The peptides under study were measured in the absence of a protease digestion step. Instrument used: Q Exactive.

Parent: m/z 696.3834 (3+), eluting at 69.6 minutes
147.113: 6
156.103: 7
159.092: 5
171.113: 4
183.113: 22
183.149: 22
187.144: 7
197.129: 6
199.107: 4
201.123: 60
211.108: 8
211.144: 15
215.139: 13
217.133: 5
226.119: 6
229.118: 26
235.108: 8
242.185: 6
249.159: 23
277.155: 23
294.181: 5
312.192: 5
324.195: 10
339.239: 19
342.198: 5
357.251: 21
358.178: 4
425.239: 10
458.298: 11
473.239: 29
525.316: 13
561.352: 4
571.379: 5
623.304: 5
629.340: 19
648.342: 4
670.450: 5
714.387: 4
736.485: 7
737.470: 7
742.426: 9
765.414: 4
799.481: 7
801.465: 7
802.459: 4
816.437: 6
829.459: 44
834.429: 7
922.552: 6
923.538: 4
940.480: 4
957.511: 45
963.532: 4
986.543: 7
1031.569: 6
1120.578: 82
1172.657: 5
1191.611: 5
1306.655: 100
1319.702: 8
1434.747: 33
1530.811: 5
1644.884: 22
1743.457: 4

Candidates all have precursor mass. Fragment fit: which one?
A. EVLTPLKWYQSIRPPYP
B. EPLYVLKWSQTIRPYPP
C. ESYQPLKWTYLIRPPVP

It's A: EVLTPLKWYQSIRPPYP. b and y ions matched: 12 for A, 4 for B and 3 for C.

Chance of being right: 99%
Fragment assignments: y10 at 1306.66; y9 at 1120.58; a2 at 201.12; y8 at 957.51; y7 at 829.46; y11 at 1434.75; y4 at 473.24; b2 at 229.12; internal PL-CO at 183.15; y13 at 1644.88; y5 at 629.34; internal PLK at 339.24; internal PL at 211.14; internal PLKW at 525.32; internal LT at 215.14; b4-H2O at 425.24; b3-H2O at 324.20; y6 at 742.43; b2-H2O at 211.11; b16++ at 986.54; internal LT-CO at 187.14; internal PLKWYQ at 816.44; internal LT-H2O at 197.13; internal LK at 242.19; W immonium at 159.09; internal LTP-H2O at 294.18; b3 at 342.20; y12-NH3 at 1530.81; internal LTP at 312.19; internal TP at 199.11; y12-H2O++ at 765.41; y3-H2O at 358.18; y8-NH3 at 940.48; internal TP-CO at 171.11